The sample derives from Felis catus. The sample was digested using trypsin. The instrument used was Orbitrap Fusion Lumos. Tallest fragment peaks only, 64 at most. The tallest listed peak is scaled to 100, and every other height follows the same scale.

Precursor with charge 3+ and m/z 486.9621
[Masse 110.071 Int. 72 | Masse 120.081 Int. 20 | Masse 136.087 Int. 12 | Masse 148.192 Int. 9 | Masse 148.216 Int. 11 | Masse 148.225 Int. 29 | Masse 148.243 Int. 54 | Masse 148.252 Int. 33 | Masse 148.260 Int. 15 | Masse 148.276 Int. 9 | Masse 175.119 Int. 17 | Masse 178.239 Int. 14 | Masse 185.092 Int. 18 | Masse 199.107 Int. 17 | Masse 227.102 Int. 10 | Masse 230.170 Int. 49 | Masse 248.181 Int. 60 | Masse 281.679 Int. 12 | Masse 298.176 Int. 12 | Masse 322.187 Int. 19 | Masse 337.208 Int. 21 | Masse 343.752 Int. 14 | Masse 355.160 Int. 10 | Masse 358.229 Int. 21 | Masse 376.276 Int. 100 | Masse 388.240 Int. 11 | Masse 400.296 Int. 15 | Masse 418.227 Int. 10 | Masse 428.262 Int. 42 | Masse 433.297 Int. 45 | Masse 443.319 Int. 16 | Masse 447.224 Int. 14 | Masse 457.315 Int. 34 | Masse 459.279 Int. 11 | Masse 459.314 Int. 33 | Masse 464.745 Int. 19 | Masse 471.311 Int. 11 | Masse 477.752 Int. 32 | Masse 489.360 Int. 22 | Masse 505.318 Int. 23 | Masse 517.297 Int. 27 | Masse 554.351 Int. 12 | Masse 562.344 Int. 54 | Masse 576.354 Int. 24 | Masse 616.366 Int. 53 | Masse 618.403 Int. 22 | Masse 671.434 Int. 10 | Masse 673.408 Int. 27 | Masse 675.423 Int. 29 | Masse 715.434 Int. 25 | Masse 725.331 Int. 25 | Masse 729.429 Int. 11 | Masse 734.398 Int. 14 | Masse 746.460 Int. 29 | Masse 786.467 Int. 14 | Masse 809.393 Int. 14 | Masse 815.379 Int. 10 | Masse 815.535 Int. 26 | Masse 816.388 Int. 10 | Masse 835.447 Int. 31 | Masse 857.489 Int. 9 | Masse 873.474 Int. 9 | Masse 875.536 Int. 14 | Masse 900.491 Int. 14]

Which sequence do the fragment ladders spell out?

Precursor m/z = 486.9621, charge = 3+, neutral mass = 1457.864 Da.

y series (read from the C-terminus; start 19.018, water plus a proton):
y1 376.276: +357.258 = K(+229.16)
y2 505.318: +129.042 = E
y3 576.354: +71.036 = A
y4 673.408: +97.054 = P
Taking the last y ion from MH+ leaves 785.46 = an unassigned stretch

From a start of one proton (1.007), the b ions read from the N-terminal end:
b2 517.297: +516.290 = a mass that would fit M + R, or T + W, after taking off the terminal +229.16
b3 616.366: +99.069 = V
b4 715.434: +99.068 = V
b5 786.467: +71.033 = A

Putting the steps together: [516.290 Da]VVAPAEK[TMT6plex]. This is not a full sequence.

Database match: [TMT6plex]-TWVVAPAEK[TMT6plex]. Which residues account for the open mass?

516.290 Da is [TMT6plex]-TW, whose residues add up to 516.290.
Peptide mass: 1457.865 Da (calculated).

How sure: high
Ions assigned: y(1) 376.276 | b(3) 616.366 | cleaved tag 230.170 | y(4) 673.408 | b(2) 517.297 | b(4) 715.434 | y(3) 576.354 | y(2) 505.318 | y(4) 2+ 337.208 | b(5) 786.467